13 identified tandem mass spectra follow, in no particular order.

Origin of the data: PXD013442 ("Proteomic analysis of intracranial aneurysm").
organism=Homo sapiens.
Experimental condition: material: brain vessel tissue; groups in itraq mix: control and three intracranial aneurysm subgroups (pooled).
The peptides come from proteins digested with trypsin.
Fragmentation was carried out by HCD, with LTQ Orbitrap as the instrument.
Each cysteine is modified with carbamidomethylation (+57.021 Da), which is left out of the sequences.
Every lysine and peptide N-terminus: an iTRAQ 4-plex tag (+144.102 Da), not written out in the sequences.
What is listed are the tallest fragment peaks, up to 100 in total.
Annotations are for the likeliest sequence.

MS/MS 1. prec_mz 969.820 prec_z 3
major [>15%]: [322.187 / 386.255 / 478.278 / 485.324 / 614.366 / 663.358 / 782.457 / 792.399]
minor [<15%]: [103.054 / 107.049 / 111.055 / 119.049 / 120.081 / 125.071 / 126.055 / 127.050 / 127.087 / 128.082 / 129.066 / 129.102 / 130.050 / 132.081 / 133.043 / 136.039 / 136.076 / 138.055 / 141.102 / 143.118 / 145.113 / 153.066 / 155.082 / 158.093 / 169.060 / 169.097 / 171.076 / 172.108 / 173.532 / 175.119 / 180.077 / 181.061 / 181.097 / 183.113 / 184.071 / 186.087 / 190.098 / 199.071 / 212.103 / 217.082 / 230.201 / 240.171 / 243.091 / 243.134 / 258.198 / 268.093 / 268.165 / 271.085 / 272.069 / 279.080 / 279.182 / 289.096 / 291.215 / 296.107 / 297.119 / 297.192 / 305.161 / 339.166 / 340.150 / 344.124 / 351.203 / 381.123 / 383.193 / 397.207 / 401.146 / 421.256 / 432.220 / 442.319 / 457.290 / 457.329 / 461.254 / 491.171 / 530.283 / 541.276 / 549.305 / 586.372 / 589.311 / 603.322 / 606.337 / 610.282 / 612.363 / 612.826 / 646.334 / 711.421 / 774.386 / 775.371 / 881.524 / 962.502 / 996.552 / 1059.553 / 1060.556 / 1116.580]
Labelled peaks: 175.119 [y1 +R], 322.187 [y2 +F], 421.256 [y3 +V], 478.278 [y4 +G], 606.337 [y5 +Q], 663.358 [y6 +G], 792.399 [y7 +E], 962.502 [y9 +GI], 1059.553 [y10 +P], 530.283 [y10++], 1116.580 [y11 +G], 258.198 [b1 +L], 386.255 [b2 +Q], 485.324 [b3 +V], 614.366 [b4 +E], 711.421 [b5 +P], 782.457 [b6 +A], 881.524 [b7 +V], 996.552 [b8 +D], 158.093 [y1-NH3], 305.161 [y2-NH3], 461.254 [y4-NH3], 589.311 [y5-NH3], 646.334 [y6-NH3], 774.386 [y7-H2O], 775.371 [y7-NH3], 230.201 [a1], 457.329 [a3], 586.372 [a4], 127.087 [internal GP-CO], 141.102 [internal PA-CO], 155.082 [internal GP], 169.097 [internal PA], 186.087 [internal GQ], 199.071 [internal DT-H2O], 212.103 [internal GPG], 217.082 [internal DT], 243.134 [internal IE], 268.165 [internal PAV], 289.096 [internal QC], 381.123 [internal CYG], 383.193 [internal PAVD], 397.207 [internal VEPA], 120.081 [Imm-F], 133.043 [Imm-C(cam)], 136.076 [Imm-Y], 1060.556 [y10 isotope]
Matches:
1) LQVEPAVDTSGVQCYGPGIEGQGVFR: 99%
Elemental formula: C124[13C]3H199N34[15N]O41S; Matched intensity: 75%

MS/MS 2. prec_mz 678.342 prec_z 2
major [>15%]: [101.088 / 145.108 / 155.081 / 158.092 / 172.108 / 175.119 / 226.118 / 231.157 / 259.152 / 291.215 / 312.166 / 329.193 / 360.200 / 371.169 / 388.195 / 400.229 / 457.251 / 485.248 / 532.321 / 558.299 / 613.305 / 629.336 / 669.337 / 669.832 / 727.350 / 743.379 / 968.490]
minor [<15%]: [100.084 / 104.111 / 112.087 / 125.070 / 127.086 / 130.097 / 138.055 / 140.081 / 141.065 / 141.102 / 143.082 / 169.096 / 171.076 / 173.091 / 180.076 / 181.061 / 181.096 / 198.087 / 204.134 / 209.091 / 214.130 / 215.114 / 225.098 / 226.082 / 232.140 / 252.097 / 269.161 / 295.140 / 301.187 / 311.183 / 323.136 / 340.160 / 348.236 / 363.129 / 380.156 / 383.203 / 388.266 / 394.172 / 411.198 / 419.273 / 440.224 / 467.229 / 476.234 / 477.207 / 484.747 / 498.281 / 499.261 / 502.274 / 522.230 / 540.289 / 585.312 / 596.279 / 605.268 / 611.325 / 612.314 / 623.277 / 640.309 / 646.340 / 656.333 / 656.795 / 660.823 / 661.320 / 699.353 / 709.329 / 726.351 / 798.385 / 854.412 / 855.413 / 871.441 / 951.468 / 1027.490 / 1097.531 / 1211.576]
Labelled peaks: 175.119 [y1 +R], 232.140 [y2 +G], 329.193 [y3 +P], 400.229 [y4 +A], 457.251 [y5 +G], 558.299 [y6 +T], 629.336 [y7 +A], 743.379 [y8 +N], 871.441 [y9 +Q], 968.490 [y10 +P], 484.747 [y10++], 1097.531 [y11 +E], 259.152 [b1 +N], 388.195 [b2 +E], 485.248 [b3 +P], 613.305 [b4 +Q], 727.350 [b5 +N], 798.385 [b6 +A], 1027.490 [b9 +TGA], 158.092 [y1-NH3], 214.130 [y2-H2O], 215.114 [y2-NH3], 311.183 [y3-H2O], 312.166 [y3-NH3], 383.203 [y4-NH3], 440.224 [y5-NH3], 540.289 [y6-H2O], 611.325 [y7-H2O], 612.314 [y7-NH3], 726.351 [y8-NH3], 854.412 [y9-NH3], 951.468 [y10-NH3], 476.234 [y10-NH3++], 371.169 [b2-NH3], 596.279 [b4-NH3], 231.157 [a1], 360.200 [a2], 585.312 [a4], 699.353 [a5], 669.337 [prec-H2O++], 669.832 [prec-NH3++], 127.086 [internal PG-CO], 141.102 [internal AP-CO], 155.081 [internal PG], 169.096 [internal AP], 173.091 [internal AT], 226.118 [internal PQ], 340.160 [internal PQN], 411.198 [internal PQNA], 112.087 [Imm-R-NH3], 145.108 [cleaved tag], 855.413 [y9-NH3 isotope]
Matches:
1) NEPQNATGAPGR: 99%
Elemental formula: C52[13C]3H90N19[15N]O20; Matched intensity: 79%

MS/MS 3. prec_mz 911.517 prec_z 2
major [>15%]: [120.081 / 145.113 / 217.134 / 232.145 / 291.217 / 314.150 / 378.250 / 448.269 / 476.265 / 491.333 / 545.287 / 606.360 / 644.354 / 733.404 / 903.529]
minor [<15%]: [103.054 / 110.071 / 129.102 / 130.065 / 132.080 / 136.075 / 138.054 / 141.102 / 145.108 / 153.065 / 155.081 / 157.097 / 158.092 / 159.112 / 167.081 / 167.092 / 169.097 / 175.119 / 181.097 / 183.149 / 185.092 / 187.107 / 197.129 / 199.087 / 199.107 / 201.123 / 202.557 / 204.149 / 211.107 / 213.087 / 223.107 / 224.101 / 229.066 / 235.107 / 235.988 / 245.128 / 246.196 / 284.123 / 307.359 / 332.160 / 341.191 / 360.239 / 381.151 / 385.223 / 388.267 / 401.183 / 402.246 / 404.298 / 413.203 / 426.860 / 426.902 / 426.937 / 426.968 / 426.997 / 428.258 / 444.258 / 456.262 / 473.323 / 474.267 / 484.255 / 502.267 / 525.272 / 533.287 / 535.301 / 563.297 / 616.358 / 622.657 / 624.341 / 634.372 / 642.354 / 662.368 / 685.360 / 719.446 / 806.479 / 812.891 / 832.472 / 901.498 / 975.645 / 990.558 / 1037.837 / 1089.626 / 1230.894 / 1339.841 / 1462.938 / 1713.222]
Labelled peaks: 291.217 [y1 +K], 378.250 [y2 +S], 491.333 [y3 +L], 606.360 [y4 +D], 719.446 [y5 +L], 806.479 [y6 +S], 903.529 [y7 +P], 990.558 [y8 +S], 1089.626 [y9 +V], 232.145 [b1 +S], 476.265 [b3 +PF], 563.297 [b4 +S], 662.368 [b5 +V], 733.404 [b6 +A], 832.472 [b7 +V], 360.239 [y2-H2O], 473.323 [y3-H2O], 545.287 [b4-H2O], 644.354 [b5-H2O], 901.498 [b8-H2O], 204.149 [a1], 448.269 [a3], 535.301 [a4], 634.372 [a5], 157.097 [internal SP-CO], 159.112 [internal SV-CO], 167.081 [internal SP-H2O], 169.097 [internal SV-H2O], 185.092 [internal SP], 187.107 [internal SV], 201.123 [internal SL], 217.134 [internal PF-CO], 235.107 [internal FS], 245.128 [internal PF], 314.150 [internal PFS-H2O], 332.160 [internal PFS], 413.203 [internal PSLD], 502.267 [internal PFSVA], 120.081 [Imm-F]
Matches:
1) SPFSVAVSPSLDLSK: 99%
Elemental formula: C77[13C]6H136N18[15N]2O25; Matched intensity: 72%

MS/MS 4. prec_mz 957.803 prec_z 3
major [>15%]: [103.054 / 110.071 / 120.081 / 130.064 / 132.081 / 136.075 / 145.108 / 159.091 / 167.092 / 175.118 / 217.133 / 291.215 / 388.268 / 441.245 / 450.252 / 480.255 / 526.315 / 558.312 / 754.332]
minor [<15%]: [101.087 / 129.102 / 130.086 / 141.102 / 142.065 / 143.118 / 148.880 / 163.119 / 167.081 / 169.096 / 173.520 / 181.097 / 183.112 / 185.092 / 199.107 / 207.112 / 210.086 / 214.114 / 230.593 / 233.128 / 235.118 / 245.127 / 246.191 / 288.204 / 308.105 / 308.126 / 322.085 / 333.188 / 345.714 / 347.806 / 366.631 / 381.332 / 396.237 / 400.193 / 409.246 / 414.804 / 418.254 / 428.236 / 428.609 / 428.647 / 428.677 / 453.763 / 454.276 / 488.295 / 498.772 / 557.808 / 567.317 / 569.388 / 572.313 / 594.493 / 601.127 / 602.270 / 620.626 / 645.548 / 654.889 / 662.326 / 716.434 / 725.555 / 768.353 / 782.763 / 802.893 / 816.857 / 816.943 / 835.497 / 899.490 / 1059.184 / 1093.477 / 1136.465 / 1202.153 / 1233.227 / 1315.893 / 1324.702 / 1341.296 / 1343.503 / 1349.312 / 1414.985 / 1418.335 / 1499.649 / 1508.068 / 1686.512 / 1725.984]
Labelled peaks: 175.118 [y1 +R], 333.188 [y3 +AS], 480.255 [y4 +F], 754.332 [y6 +CN], 899.490 [b5], 450.252 [b5++], 498.772 [b6++ +P], 572.313 [b7++ +F], 245.127 [y2-NH3], 835.497 [b5-CH4SO], 441.245 [b5-H2O++], 120.081 [Imm-F], 145.108 [cleaved tag]
Matches:
1) KFSTM(ox)PFLFCNINNVCNFASR: 90%
Elemental formula: C122[13C]6H195N33[15N]2O34S3; Matched intensity: 23%

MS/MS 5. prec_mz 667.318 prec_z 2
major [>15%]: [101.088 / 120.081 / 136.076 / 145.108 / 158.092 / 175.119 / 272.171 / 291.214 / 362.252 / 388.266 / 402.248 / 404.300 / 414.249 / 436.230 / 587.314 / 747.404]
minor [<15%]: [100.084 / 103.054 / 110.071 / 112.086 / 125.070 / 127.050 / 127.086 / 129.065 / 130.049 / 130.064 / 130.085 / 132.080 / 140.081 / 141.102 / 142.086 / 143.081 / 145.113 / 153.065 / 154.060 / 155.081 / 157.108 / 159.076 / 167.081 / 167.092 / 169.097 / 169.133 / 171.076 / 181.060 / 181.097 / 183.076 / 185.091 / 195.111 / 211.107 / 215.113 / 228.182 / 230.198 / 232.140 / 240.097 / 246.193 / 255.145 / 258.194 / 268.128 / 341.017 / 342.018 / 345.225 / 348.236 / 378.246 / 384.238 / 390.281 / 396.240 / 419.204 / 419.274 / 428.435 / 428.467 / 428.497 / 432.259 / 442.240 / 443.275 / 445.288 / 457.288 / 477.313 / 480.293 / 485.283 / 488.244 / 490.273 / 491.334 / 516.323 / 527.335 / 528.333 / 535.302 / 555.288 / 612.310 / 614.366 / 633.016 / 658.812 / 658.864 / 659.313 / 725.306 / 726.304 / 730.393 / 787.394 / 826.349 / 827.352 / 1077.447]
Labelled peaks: 175.119 [y1 +R], 436.230 [y4 +GGF], 725.306 [y6 +CE], 826.349 [y7 +T], 258.194 [b1 +L], 345.225 [b2 +S], 157.108 [y1-H2O], 158.092 [y1-NH3], 419.204 [y4-NH3], 490.273 [b3-H2O], 230.198 [a1], 480.293 [a3], 658.812 [prec-NH3++], 112.086 [Imm-R-NH3], 120.081 [Imm-F], 136.076 [Imm-Y], 145.108 [cleaved tag], 659.313 [prec-NH3++ isotope], 827.352 [y7 isotope]
Matches:
1) LSYTCEGGFR: 99%
Elemental formula: C55[13C]3H88N15[15N]O18S; Matched intensity: 25%

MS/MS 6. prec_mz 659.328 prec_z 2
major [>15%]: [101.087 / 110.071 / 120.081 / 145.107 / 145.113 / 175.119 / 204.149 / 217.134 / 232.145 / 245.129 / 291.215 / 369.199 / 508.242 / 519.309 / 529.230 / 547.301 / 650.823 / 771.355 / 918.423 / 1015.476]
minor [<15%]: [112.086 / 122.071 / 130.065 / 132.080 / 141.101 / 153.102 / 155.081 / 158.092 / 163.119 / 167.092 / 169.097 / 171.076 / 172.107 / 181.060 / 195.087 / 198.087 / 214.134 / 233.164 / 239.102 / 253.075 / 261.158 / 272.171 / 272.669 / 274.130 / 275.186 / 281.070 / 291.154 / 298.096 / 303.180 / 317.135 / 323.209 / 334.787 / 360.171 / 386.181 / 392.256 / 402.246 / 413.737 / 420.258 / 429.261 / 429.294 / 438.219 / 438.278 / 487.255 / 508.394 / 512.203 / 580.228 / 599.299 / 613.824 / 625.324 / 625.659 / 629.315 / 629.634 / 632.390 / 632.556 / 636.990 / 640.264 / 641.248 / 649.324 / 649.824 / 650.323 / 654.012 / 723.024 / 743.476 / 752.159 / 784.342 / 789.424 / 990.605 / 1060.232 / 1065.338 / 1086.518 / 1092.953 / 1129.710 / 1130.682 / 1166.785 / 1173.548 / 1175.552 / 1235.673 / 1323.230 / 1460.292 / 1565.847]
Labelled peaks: 175.119 [y1 +R], 369.199 [y3 +HG], 529.230 [y4 +C], 771.355 [y6 +IE], 386.181 [y6++], 918.423 [y7 +F], 1015.476 [y8 +P], 508.242 [y8++], 303.180 [b2 +SA], 547.301 [b4 +PF], 789.424 [b6 +IE], 1086.518 [b8 +CH], 158.092 [y1-NH3], 512.203 [y4-NH3], 640.264 [y5-H2O], 641.248 [y5-NH3], 204.149 [a1], 275.186 [a2], 650.323 [prec-H2O++], 141.101 [internal AP-CO], 167.092 [internal HG-CO], 169.097 [internal AP], 195.087 [internal HG], 217.134 [internal PF-CO], 233.164 [internal FI-CO], 245.129 [internal PF], 261.158 [internal FI], 298.096 [internal CH], 487.255 [internal PFIE], 784.342 [internal PFIECH], 110.071 [Imm-H], 112.086 [Imm-R-NH3], 120.081 [Imm-F], 650.823 [prec-H2O++ isotope]
Matches:
1) SAPFIECHGR: 99%
Elemental formula: C54[13C]3H88N17[15N]O16S; Matched intensity: 52%

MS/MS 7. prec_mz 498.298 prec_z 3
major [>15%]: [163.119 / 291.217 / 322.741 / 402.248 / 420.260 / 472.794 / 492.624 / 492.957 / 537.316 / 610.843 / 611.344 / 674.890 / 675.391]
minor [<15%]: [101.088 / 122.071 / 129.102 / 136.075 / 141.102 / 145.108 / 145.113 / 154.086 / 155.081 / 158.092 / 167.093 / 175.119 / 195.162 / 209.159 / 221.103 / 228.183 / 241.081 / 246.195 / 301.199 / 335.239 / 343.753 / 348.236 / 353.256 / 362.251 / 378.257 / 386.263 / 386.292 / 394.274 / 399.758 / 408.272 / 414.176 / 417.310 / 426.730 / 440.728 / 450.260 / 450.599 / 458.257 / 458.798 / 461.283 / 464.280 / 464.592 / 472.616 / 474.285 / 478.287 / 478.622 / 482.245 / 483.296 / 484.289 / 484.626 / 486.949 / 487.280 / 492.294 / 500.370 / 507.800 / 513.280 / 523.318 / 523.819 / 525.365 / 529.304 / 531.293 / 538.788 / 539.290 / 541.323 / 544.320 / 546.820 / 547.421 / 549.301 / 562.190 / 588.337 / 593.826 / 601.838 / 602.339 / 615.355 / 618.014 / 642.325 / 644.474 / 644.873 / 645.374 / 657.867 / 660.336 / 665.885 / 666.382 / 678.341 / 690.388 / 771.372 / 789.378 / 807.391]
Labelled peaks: 291.217 [y1 +K], 420.260 [y2 +E], 549.301 [y3 +E], 678.341 [y4 +E], 807.391 [y5 +E], 482.245 [y6++ +R], 538.788 [y7++ +L], 417.310 [b1 +K], 209.159 [b1++], 343.753 [b3++ +LR], 408.272 [b4++ +E], 472.794 [b5++ +E], 537.316 [b6++ +E], 601.838 [b7++ +E], 402.248 [y2-H2O], 531.293 [y3-H2O], 660.336 [y4-H2O], 789.378 [y5-H2O], 335.239 [b3-NH3++], 399.758 [b4-NH3++], 464.280 [b5-NH3++], 492.294 [prec-H2O+++], 492.624 [prec-NH3+++], 492.957 [prec-NH3+++ isotope]
Matches:
1) KLREEEEK: 90%
Elemental formula: C56[13C]9H113N16[15N]3O20; Matched intensity: 37%

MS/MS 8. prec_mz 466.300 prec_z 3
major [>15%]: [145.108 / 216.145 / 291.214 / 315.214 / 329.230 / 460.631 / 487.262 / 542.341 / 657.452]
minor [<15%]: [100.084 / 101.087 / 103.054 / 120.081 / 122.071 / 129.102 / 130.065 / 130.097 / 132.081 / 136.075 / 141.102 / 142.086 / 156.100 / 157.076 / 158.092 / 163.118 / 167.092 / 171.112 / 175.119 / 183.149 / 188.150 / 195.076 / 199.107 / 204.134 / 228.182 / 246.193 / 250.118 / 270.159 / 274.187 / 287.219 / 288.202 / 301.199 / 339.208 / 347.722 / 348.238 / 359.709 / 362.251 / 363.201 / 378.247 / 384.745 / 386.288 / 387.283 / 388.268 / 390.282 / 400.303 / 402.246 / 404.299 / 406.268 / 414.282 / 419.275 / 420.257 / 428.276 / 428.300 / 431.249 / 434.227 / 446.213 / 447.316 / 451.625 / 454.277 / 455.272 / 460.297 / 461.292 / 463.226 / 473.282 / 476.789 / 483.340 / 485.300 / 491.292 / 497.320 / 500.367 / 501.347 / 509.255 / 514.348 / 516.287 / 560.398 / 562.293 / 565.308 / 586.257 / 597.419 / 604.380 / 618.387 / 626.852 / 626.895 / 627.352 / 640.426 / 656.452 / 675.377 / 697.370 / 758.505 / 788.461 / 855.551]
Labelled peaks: 175.119 [y1 +R], 447.316 [y2 +K], 560.398 [y3 +I], 657.452 [y4 +P], 329.230 [y4++], 758.505 [y5 +T], 855.551 [y6 +P], 428.276 [y6++], 485.300 [y7++ +N], 216.145 [b1 +A], 315.214 [b2 +V], 428.300 [b3 +L], 542.341 [b4 +N], 158.092 [y1-NH3], 640.426 [y4-NH3], 419.275 [y6-H2O++], 476.789 [y7-NH3++], 188.150 [a1], 287.219 [a2], 400.303 [a3], 514.348 [a4], 460.297 [prec-H2O+++], 171.112 [internal PT-CO], 199.107 [internal PT], 386.288 [internal IK], 483.340 [internal PIK], 145.108 [cleaved tag], 460.631 [prec-H2O+++ isotope]
Matches:
1) AVLNPTPIKR: 99%
Elemental formula: C58[13C]6H113N17[15N]2O15; Matched intensity: 51%

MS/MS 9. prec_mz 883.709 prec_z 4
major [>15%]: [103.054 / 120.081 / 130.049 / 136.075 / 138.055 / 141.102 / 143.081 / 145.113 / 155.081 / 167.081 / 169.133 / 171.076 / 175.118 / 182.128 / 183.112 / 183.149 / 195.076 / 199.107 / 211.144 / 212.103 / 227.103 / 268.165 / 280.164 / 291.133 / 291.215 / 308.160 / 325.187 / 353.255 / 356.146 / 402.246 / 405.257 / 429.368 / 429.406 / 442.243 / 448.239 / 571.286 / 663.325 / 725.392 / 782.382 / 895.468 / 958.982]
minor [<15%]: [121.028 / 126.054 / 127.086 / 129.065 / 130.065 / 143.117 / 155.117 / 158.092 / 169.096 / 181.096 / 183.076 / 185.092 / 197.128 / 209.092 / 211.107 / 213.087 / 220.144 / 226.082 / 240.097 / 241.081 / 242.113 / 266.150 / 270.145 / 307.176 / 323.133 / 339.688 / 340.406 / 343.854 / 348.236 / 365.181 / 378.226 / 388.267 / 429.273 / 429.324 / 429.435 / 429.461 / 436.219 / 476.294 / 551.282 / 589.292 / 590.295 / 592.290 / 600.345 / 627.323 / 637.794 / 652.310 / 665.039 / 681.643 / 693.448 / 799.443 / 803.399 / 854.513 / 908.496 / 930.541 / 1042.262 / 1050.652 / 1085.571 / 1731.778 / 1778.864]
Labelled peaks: 175.118 [y1 +R], 592.290 [y5], 663.325 [y6 +A], 803.399 [y13++], 442.243 [b3 +APE], 571.286 [b4 +E], 782.382 [b6 +PN], 895.468 [b7 +I], 158.092 [y1-NH3]
Matches:
1) APEEPNIQVNPLGIPVNSKEPEEVATCVGR: 90%
Elemental formula: C147[13C]6H251N41[15N]2O50S; Matched intensity: 17%

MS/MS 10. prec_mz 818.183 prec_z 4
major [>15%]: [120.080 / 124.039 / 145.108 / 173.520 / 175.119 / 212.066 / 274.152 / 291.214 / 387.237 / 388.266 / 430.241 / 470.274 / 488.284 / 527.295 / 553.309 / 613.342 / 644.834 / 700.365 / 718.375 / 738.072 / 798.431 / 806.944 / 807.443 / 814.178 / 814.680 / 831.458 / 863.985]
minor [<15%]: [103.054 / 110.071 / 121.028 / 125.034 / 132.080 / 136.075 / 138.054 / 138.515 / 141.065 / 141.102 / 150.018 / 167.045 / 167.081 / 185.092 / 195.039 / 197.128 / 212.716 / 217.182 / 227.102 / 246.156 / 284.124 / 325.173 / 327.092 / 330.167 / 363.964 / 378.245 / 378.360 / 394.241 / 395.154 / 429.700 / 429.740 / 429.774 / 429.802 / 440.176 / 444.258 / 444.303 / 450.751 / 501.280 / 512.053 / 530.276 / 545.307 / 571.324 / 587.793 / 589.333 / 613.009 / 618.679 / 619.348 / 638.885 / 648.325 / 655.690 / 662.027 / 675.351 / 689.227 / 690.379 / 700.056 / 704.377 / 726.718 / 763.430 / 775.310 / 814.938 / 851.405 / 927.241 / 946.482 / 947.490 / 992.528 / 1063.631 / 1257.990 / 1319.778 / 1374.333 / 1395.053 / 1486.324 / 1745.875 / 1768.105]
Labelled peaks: 175.119 [y1 +R], 444.303 [y3 +LR], 394.241 [y6++ +ITE], 763.430 [y11++], 806.944 [y12++ +S], 618.679 [y14+++ +QI], 274.152 [b1 +E], 387.237 [b2 +L], 488.284 [b3 +T], 589.333 [b4 +T], 718.375 [b5 +E], 831.458 [b6 +I], 946.482 [b7 +D], 798.431 [y12-NH3++], 470.274 [b3-H2O], 571.324 [b4-H2O], 700.365 [b5-H2O], 246.156 [a1], 690.379 [a5], 330.167 [internal SEI], 136.075 [Imm-Y], 145.108 [cleaved tag], 807.443 [y12++ isotope], 947.490 [b7 isotope]
Matches:
1) ELTTEIDNNIEQISSYKSEITELRR: 99%
Elemental formula: C134[13C]6H233N37[15N]2O50; Matched intensity: 38%

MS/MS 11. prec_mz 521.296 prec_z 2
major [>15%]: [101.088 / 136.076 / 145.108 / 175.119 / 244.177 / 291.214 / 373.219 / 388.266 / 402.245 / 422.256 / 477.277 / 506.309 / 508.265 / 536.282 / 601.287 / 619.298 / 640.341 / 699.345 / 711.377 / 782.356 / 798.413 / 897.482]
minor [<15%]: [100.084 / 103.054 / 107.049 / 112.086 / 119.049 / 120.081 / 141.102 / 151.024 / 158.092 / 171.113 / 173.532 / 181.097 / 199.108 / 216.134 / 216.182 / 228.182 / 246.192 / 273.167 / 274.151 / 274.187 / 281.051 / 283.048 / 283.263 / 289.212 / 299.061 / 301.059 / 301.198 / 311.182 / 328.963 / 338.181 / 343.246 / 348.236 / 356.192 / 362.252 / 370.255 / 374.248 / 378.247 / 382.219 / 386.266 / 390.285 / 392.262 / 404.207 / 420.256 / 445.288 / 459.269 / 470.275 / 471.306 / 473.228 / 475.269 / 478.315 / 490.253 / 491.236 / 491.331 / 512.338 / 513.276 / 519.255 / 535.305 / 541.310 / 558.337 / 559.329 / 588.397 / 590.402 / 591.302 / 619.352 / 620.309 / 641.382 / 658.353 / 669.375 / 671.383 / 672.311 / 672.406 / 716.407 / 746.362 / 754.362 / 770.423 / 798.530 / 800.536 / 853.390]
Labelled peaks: 175.119 [y1 +R], 373.219 [y3 +PT], 536.282 [y4 +Y], 699.345 [y5 +Y], 798.413 [y6 +V], 244.177 [b1 +V], 343.246 [b2 +V], 506.309 [b3 +Y], 669.375 [b4 +Y], 158.092 [y1-NH3], 356.192 [y3-NH3], 519.255 [y4-NH3], 216.182 [a1], 478.315 [a3], 112.086 [Imm-R-NH3], 136.076 [Imm-Y], 145.108 [cleaved tag]
Matches:
1) VVYYPTR: 95%
Elemental formula: C47[13C]3H76N11[15N]O12; Matched intensity: 30%

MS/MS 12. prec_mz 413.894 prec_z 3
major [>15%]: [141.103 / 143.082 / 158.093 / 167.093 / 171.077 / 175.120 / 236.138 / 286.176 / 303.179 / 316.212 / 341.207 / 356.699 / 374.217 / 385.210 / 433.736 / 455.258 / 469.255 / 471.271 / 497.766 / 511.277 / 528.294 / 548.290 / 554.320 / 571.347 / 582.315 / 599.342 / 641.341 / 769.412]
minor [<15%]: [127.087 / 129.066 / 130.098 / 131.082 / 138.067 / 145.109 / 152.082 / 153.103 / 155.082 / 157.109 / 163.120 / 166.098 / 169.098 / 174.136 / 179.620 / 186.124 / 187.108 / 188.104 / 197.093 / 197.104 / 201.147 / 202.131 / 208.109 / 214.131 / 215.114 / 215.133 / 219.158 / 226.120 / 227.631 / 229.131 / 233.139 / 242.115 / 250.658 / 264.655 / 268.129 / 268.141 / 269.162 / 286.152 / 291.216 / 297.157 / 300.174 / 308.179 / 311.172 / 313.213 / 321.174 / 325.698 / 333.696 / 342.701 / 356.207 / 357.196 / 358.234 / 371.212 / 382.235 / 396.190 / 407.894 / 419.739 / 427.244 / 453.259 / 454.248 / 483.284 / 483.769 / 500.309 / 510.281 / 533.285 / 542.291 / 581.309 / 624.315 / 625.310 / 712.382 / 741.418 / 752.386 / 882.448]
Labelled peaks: 175.120 [y1 +R], 471.271 [y5], 236.138 [y5++], 528.294 [y6 +G], 342.701 [y7++ +R], 419.739 [y9++ +GP], 455.258 [y10++ +A], 483.769 [y11++ +G], 356.699 [b6++], 769.412 [b7 +G], 385.210 [b7++], 497.766 [b10++ +AGP], 533.285 [b11++ +A], 157.109 [y1-H2O], 158.093 [y1-NH3], 229.131 [y2-NH3], 454.248 [y5-NH3], 752.386 [b7-NH3], 303.179 [a2], 374.217 [a3], 741.418 [a7], 407.894 [prec-H2O+++], 226.120 [internal AGP], 297.157 [internal AGPA], 145.109 [cleaved tag]
Matches:
1) EGAGPRGAGPAR: 85%
2) EGAGPRGAPGAR: 5%
The order of two neighbouring residues is in doubt.
Elemental formula: C48[13C]3H86N19[15N]O16; Matched intensity: 42%

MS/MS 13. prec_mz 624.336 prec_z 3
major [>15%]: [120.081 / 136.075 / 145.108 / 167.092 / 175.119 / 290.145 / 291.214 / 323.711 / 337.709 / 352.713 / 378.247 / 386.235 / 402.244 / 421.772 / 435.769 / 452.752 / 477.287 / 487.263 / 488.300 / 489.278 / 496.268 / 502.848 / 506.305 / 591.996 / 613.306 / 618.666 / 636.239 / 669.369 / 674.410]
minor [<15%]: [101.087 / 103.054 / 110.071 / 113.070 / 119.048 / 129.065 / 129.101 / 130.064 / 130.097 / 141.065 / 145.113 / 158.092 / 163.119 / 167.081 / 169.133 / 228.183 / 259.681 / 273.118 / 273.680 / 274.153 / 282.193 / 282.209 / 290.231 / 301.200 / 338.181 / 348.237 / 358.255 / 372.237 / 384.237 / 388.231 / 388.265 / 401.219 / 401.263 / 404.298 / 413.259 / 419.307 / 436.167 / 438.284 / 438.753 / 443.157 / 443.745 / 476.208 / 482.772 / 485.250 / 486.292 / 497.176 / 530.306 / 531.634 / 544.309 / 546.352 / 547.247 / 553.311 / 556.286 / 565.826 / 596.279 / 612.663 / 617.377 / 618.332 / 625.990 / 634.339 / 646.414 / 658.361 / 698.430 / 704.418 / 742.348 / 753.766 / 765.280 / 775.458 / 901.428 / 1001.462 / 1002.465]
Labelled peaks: 175.119 [y1 +R], 338.181 [y2 +Y], 485.250 [y3 +F], 556.286 [y4 +A], 613.306 [y5 +G], 742.348 [y6 +E], 1001.462 [y9 +TGT], 274.153 [b1 +E], 546.352 [b2 +K], 273.680 [b2++], 674.410 [b3 +Q], 337.709 [b3++], 386.235 [b4++ +P], 435.769 [b5++ +V], 486.292 [b6++ +T], 658.361 [b10++], 158.092 [y1-NH3], 596.279 [y5-NH3], 477.287 [b6-H2O++], 646.414 [a3], 618.332 [prec-H2O+++], 618.666 [prec-NH3+++], 120.081 [Imm-F], 136.075 [Imm-Y], 1002.465 [y9 isotope]
Matches:
1) EKQPVTGTEGAFYR: 99%
Elemental formula: C78[13C]6H131N21[15N]2O25; Matched intensity: 28%